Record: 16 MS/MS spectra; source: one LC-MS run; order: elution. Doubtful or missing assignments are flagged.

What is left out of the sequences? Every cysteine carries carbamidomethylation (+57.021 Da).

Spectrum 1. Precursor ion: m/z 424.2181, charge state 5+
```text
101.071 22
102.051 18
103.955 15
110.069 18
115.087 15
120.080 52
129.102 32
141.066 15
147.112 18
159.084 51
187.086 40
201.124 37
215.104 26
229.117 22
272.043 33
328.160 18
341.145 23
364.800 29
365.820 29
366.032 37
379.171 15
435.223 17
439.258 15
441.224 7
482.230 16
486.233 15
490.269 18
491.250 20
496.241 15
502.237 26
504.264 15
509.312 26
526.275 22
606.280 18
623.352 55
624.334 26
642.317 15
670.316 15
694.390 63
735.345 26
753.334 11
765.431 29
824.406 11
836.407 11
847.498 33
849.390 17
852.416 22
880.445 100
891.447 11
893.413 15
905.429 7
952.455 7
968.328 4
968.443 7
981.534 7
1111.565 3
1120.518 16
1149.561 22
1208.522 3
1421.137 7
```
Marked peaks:
  147.112 y1
  509.312 y4
  623.352 y5
  694.390 y6
  765.431 y7
  880.445 y8
  490.269 y9++
  229.117 b2
  852.416 b8
  129.102 y1-H2O
  624.334 y12-H2O++
  482.230 b9-NH3++
  1120.518 b11-H2O
  201.124 a2
  328.160 internal-AANA
  101.071 immonium Q
  110.069 immonium H
Possible sequences:
- VESKHEAAQASVDAANAYKK (strong)
Elemental formula: C90H145N27O32
Matched intensity: 40%
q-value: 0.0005
Protein match: Alpha-soluble NSF attachment protein 2 (E5676_scaffold409G001460, A0A5A7UE97)

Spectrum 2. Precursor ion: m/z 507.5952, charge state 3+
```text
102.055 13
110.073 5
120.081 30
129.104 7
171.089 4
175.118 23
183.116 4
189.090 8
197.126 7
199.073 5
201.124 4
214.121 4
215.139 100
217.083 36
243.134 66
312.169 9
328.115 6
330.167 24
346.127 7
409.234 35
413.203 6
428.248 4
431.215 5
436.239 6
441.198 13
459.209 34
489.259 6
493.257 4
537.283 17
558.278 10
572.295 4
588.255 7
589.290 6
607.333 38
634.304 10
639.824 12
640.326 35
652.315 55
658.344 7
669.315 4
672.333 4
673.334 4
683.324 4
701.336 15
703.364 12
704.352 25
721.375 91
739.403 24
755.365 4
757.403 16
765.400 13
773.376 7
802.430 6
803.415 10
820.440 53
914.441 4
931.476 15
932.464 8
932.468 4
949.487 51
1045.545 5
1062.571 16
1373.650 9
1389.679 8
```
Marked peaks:
  175.118 y1
  949.487 y8
  639.824 y11++
  704.352 y12++
  243.134 b2
  330.167 b3
  572.295 b5
  931.476 y8-H2O
  932.464 y8-NH3
  1389.679 y12-H2O
  1045.545 b9-H2O
  215.139 a2
  431.215 internal-IEST
  459.209 internal-ESIE
  102.055 immonium E
  120.081 immonium F
Possible sequences:
- IESIESTFRGPER (weak)
- IESEISTFRGPER (very weak)

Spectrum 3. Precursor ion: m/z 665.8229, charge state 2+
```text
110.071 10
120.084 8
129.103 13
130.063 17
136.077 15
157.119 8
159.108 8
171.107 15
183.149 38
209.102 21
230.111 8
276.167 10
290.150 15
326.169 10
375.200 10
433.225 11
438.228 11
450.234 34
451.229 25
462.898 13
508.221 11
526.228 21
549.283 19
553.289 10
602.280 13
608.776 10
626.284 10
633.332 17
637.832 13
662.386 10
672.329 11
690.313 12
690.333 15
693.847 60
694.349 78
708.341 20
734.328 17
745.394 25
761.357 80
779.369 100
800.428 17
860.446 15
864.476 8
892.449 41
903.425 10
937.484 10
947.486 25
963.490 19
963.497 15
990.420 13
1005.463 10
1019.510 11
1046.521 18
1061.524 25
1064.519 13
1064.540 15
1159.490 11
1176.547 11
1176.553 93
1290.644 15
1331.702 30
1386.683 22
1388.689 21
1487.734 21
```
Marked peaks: no ion series assigned
Possible sequences: none found

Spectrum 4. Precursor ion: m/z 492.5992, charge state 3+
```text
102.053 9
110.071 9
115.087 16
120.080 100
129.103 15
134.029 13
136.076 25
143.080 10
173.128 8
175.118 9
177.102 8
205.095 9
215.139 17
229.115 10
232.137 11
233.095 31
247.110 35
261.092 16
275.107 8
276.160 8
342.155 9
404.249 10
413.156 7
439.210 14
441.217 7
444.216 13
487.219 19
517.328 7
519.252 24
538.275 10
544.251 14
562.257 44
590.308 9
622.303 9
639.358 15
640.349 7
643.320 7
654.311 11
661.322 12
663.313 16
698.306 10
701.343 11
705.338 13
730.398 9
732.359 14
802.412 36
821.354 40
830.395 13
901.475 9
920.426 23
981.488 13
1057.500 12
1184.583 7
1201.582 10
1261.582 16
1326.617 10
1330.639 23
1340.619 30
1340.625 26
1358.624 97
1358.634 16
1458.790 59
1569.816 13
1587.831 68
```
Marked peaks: no ion series assigned
Possible sequences: no peptide assigned

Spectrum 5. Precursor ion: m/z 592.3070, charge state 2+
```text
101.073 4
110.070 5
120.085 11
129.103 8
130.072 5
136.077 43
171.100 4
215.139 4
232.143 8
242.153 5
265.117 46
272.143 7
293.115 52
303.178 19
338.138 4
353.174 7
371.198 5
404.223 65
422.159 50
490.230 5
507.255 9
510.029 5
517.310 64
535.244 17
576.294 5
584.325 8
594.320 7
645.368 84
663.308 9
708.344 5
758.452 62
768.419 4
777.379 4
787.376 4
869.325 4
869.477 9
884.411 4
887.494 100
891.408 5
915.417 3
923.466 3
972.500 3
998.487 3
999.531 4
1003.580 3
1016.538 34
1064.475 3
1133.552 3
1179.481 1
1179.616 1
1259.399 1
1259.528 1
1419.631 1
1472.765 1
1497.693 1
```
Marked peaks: no ion series assigned
Possible sequences: unknown

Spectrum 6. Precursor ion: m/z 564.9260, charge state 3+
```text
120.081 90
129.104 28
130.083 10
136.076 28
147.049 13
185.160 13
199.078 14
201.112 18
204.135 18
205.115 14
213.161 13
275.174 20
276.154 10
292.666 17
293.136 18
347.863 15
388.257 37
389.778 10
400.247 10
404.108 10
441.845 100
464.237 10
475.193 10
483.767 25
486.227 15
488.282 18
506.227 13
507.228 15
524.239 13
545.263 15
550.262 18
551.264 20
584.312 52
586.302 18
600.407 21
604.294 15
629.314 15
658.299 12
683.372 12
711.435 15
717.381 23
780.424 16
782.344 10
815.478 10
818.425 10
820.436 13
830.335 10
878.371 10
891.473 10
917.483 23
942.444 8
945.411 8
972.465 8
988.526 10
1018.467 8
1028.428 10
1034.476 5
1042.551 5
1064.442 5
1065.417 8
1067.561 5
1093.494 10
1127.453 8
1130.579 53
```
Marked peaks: no ion series assigned
Possible sequences: unknown

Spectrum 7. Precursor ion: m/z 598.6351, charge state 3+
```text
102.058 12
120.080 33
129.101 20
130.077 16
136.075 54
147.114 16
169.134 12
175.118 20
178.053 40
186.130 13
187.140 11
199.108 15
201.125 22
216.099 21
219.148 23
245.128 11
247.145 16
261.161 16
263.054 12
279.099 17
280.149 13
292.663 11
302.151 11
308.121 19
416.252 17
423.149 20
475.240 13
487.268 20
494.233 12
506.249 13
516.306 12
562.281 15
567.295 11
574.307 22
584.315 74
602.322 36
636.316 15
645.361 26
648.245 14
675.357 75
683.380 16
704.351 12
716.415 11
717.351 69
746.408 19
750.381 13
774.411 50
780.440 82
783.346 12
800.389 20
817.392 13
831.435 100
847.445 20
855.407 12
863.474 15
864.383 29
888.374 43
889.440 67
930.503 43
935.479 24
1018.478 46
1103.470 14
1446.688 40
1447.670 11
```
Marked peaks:
  175.118 y1
  602.322 y6
  717.351 y7
  864.383 y8
  645.361 b5
  716.415 b6
  831.435 b7
  930.503 b8
  584.315 y6-H2O
  292.663 y6-H2O++
  800.389 y8-CH4SO
  120.080 immonium F
Possible sequences:
- LRVFEADVM(ox)DGEAVAR (strong)
Elemental formula: C76H124N22O26S
Matched intensity: 29%
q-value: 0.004
Protein match: Cinnamoyl-CoA reductase 1 (E5676_scaffold119G00690, A0A5A7UZ01)

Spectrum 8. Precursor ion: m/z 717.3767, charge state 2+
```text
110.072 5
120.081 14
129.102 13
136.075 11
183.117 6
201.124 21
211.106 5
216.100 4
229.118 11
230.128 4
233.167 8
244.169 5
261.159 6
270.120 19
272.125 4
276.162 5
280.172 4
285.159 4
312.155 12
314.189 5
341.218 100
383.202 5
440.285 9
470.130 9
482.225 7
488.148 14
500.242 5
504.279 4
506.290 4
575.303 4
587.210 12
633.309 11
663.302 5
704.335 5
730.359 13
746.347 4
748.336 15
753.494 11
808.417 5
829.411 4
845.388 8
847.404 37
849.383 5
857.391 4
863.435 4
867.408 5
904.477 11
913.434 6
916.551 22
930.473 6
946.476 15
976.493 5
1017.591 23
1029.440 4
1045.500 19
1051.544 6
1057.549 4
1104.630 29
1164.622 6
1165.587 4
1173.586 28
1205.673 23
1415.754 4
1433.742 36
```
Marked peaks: no ion series assigned
Possible sequences: unknown

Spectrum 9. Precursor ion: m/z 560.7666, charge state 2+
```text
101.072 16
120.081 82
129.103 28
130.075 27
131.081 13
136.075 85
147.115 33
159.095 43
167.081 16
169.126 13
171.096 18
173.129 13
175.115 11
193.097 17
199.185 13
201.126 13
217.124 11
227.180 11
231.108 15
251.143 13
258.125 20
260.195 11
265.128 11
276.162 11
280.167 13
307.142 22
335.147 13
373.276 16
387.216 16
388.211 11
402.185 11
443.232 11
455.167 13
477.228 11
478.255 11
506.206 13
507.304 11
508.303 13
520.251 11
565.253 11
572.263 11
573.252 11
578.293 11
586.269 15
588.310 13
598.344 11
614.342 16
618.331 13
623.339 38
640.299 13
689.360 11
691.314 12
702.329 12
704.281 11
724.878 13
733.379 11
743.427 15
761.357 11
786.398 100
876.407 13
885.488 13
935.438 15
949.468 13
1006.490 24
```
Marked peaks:
  147.115 y1
  260.195 y2
  508.303 y4
  623.339 y5
  786.398 y6
  949.468 y7
  1006.490 y8
  129.103 y1-H2O
  120.081 immonium F
  136.075 immonium Y
Possible sequences:
- GGGYYDTFLK (strong)
Elemental formula: C53H73N11O16
Matched intensity: 36%
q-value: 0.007
Protein match: 5-formyltetrahydrofolate cyclo-ligase (E5676_scaffold350G002170, A0A5D3BHR5)

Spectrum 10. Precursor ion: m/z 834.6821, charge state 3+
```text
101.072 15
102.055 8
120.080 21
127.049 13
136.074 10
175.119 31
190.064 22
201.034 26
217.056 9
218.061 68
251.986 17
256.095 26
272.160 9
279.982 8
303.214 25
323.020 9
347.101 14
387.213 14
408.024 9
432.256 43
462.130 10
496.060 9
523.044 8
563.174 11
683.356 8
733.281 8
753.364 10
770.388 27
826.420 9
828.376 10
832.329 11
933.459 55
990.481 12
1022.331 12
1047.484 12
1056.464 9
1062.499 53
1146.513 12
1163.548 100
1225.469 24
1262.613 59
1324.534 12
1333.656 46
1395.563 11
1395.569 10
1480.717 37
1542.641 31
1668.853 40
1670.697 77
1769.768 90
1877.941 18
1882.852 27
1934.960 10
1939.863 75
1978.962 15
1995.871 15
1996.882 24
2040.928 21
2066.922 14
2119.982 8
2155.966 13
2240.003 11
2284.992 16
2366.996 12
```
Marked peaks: no ion series assigned
Possible sequences: none found

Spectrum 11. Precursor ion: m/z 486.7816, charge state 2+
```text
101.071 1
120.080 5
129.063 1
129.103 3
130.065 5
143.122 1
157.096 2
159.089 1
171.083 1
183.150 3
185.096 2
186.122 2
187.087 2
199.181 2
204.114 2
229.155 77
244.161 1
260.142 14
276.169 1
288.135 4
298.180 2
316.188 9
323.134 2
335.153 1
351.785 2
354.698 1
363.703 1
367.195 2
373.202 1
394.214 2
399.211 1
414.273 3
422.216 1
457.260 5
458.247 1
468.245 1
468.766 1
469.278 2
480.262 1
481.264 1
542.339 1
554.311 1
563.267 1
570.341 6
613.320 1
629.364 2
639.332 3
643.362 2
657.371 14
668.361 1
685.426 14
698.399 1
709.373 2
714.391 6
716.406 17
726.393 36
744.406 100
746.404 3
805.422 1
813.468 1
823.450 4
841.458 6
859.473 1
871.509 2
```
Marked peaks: no ion series assigned
Possible sequences: unassigned

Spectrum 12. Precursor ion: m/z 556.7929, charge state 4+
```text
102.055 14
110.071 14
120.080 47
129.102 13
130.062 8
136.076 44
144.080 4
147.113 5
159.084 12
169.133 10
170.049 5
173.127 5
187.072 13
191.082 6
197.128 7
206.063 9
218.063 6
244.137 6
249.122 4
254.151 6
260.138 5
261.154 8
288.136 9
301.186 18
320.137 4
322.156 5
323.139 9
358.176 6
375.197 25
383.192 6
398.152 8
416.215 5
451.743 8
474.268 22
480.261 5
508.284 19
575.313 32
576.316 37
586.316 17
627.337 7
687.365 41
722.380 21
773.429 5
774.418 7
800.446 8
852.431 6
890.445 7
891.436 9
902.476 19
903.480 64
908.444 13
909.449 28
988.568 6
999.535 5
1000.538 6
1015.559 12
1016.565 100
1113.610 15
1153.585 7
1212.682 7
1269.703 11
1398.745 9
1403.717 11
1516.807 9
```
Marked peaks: no ion series assigned
Possible sequences: unknown

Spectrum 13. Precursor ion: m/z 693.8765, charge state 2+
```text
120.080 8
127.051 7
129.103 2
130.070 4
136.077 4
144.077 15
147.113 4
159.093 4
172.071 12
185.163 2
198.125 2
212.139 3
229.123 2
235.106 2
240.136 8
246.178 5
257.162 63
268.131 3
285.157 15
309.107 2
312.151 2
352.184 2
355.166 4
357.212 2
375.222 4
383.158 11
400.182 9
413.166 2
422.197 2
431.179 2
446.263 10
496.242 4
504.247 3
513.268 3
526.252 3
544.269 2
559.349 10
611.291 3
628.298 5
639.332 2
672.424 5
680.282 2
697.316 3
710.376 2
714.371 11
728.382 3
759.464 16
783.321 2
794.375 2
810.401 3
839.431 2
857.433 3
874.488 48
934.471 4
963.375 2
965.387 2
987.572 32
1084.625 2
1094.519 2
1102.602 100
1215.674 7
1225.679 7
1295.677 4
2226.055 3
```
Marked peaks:
  147.113 y1
  375.222 y3
  446.263 y4
  559.349 y5
  1102.602 y10
  1215.674 y11
  172.071 b2
  285.157 b3
  129.103 y1-H2O
  357.212 y3-H2O
  268.131 b3-NH3
  144.077 a2
  257.162 a3
Possible sequences:
- NGLNARSDLADLK (weak)

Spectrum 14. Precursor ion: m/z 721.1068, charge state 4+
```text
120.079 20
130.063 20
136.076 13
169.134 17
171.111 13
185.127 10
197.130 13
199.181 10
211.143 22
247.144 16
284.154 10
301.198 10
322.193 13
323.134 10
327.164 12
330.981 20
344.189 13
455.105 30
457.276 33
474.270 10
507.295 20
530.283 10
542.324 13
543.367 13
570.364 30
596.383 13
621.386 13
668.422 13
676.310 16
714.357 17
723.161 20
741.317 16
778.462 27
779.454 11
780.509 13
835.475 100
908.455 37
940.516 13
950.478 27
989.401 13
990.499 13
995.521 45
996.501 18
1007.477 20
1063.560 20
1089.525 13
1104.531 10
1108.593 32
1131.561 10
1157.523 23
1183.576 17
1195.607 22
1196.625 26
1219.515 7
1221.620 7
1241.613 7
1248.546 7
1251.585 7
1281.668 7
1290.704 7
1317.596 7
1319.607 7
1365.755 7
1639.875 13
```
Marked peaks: no ion series assigned
Possible sequences: none found

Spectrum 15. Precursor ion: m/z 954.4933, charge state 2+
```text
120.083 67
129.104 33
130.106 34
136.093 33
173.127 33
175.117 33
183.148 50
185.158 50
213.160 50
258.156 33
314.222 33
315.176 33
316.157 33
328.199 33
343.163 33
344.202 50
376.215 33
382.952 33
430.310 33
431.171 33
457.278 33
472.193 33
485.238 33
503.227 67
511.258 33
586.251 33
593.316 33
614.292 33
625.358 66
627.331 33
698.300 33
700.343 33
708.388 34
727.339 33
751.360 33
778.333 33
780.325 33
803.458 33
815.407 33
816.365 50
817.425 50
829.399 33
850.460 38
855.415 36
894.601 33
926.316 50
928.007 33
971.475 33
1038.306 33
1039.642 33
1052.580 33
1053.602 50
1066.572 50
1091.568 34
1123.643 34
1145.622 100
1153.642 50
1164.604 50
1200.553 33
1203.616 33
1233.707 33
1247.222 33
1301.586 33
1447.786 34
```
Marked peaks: no ion series assigned
Possible sequences: none found

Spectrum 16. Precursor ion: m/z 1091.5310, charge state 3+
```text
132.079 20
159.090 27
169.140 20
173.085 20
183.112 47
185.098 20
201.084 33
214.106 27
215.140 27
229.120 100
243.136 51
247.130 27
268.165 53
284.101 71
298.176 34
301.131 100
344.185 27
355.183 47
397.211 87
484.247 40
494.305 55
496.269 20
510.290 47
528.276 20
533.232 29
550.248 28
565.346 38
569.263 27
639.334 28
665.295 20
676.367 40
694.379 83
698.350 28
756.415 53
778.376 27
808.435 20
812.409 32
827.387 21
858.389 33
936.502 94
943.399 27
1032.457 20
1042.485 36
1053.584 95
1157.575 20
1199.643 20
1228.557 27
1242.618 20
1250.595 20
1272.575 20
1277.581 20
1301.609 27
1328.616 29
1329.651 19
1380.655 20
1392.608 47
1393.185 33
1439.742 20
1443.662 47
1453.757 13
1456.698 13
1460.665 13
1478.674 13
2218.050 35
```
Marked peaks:
  247.130 y2
  756.415 y7
  1053.584 y10
  301.131 b2
  943.399 b8
  1042.485 b9
  229.120 y2-H2O
  284.101 b2-NH3
  1250.595 b22-NH3++
  268.165 internal-PVA
  298.176 internal-PLS
  344.185 internal-TLE
  397.211 internal-PVAE
  510.290 internal-PVAEL
  639.334 internal-PVAELE
  159.090 immonium W
Possible sequences:
- WNPSTLEDVDDKEVDSLFEPLSPVAELEV (weak)

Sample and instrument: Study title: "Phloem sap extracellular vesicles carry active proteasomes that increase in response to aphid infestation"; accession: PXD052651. The sample derives from Cucumis melo var. momordica. The study characterises the proteome of extracellular vesicles isolated from melon phloem sap and asks how it changes in response to aphid infestation. Vesicle samples from aphid-infested and non-infested plants were analysed; each run holds two pooled samples, with two runs per condition. Sample conditions: material: phloem sap extracellular vesicles. Proteins were cut into peptides with trypsin. Tandem mass spectra were obtained on TripleTOF 5600.